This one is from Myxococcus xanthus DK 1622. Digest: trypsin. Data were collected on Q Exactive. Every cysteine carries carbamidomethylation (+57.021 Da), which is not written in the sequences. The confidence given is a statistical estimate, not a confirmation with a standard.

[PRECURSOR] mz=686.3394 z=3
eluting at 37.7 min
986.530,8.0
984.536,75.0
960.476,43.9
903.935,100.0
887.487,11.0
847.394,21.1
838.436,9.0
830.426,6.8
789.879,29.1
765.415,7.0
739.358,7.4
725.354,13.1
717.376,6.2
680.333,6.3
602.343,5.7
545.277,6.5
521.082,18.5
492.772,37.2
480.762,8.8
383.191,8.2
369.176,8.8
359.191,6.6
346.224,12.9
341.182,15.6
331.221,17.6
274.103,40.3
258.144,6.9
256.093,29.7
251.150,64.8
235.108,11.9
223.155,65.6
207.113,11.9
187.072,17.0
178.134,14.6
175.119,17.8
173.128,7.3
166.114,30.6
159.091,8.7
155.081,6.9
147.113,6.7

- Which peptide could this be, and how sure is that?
  * HLLDESSWELSNISDRR: 0.99

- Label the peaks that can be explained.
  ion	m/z
y15 2+	903.94
a2	223.16
b2	251.15
y16 2+	960.48
y2 2+	166.11
y13 2+	789.88
y14 2+	847.39
y1	175.12
y2	331.22
y12 2+	725.35
b3-H2O	346.22
y8 2+	480.76
immonium W	159.09
prec-H2O 3+	680.33

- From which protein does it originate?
  Terpene synthase (MXAN_6247, Q1CYZ7), residues 167 to 183.

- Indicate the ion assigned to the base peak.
  The peak at m/z 903.935 is the ion y15 2+, which here means the last 15 residues (LDESSWELSNISDRR), charge 2+.

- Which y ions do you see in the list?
  y1, y2, y8, y12, y13, y14, y15 and y16.

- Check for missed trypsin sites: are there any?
  After R16; 1 in total.